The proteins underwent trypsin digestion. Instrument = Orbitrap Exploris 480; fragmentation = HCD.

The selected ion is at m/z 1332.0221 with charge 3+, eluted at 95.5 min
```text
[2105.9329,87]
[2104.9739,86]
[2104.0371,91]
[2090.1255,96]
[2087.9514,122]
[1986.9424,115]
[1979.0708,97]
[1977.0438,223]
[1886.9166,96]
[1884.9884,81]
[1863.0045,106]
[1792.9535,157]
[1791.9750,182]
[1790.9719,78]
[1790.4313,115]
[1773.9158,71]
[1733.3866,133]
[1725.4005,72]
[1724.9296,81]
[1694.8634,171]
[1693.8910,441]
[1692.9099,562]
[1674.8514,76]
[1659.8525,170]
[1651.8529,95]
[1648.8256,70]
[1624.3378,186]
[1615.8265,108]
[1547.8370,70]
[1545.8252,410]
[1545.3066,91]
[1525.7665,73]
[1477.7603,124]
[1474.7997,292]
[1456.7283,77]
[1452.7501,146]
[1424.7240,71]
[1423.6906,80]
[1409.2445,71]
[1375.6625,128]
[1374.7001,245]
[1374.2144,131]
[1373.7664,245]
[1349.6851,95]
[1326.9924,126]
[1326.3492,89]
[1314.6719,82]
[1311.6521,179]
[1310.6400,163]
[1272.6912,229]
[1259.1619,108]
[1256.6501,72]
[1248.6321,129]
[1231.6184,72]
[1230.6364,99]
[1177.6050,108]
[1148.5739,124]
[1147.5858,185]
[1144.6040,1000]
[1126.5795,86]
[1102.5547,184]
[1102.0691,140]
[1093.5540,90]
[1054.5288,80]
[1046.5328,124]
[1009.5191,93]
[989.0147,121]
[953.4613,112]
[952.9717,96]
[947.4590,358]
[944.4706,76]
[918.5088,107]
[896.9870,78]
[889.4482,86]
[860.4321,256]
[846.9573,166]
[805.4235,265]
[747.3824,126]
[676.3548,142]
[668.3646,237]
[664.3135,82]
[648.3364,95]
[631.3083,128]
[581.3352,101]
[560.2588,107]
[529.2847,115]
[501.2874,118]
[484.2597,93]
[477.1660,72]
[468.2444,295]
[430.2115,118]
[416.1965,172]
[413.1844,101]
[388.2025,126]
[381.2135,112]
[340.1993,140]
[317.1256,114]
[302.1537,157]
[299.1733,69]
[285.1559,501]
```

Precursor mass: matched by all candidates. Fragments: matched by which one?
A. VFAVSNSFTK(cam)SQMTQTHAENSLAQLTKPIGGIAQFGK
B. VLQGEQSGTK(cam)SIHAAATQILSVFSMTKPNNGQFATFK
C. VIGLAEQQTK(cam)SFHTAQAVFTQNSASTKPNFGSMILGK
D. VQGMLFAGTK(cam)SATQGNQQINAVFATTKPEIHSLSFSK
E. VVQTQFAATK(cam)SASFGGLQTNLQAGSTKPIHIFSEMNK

VQGMLFAGTK(cam)SATQGNQQINAVFATTKPEIHSLSFSK, choice D. Count the b and y ions that match: 1 for A, 2 for B, 1 for C, 39 for D and 2 for E.

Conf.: 0.85
Peaks accounted for:
381.2135  y3
468.2444  y4
581.3352  y5
668.3646  y6
805.4235  y7
918.5088  y8
1144.6040  y10
1272.6912  y11
1373.7664  y12
1474.7997  y13
1545.8252  y14
1692.9099  y15
846.9573  y15^2
1791.9750  y16
1863.0045  y17
1977.0438  y18
989.0147  y18^2
2090.1255  y19
1230.6364  y22^2
1259.1619  y23^2
1409.2445  y26^2
1452.7501  y27^2
1545.3066  y28^2
1624.3378  y30^2
1659.8525  y31^2
1733.3866  y32^2
285.1559  b3
416.1965  b4
529.2847  b5
676.3548  b6
747.3824  b7
1177.6050  b11
1248.6321  b12
1349.6851  b13
1477.7603  b14
1648.8256  b16
952.9717  b18^2
1009.5191  b19^2
1102.0691  b21^2
1126.5795  y10-H2O
1314.6719  y24-NH3^2
1615.8265  y30-NH3^2
1231.6184  b12-NH3
1886.9166  b18-H2O
944.4706  b18-NH3^2
1093.5540  b21-NH3^2
388.2025  a4
501.2874  a5
1326.3492  p-NH3^3
299.1733  int INA
302.1537  int GML
430.2115  int QGML